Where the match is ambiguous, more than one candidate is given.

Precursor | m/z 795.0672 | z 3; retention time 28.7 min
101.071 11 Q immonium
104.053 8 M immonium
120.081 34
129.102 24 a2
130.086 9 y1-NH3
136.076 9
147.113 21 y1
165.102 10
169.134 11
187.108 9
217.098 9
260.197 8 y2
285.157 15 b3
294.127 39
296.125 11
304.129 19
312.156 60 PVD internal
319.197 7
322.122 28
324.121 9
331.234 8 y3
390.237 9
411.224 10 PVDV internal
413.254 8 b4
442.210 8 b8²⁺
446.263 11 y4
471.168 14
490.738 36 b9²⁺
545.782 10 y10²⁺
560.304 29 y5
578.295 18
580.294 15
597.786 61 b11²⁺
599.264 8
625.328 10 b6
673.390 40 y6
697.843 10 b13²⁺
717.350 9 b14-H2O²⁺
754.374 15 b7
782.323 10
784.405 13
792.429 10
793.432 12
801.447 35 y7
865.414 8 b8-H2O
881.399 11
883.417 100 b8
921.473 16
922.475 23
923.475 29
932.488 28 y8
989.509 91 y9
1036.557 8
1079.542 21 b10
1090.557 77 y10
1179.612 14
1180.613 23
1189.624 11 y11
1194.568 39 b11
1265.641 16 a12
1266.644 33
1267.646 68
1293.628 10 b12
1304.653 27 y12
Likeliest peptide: VGQKPDEEPVDVTGMQLNDAIK [99%]
Modifications: none | Monoisotopic mass: 2382.1737 Da | Backbone bonds with an ion: 18 of 21 | Precursor neutral mass: 2382.180 Da | Residues the ladder does not order: V1-Q3, P5-D6

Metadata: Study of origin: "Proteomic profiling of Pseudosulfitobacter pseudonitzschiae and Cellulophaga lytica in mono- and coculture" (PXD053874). The study's record names Cellulophaga lytica and Pseudosulfitobacter pseudonitzschiae. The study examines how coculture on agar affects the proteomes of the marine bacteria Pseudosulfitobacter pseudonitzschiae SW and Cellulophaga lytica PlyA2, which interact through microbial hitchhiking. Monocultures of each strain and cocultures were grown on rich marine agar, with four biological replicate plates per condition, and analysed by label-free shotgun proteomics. Experimental condition: material: cells from agar colonies; medium: RMAR agar (1.2% agar). Protease: trypsin. Measured on Orbitrap Exploris 480 (HCD).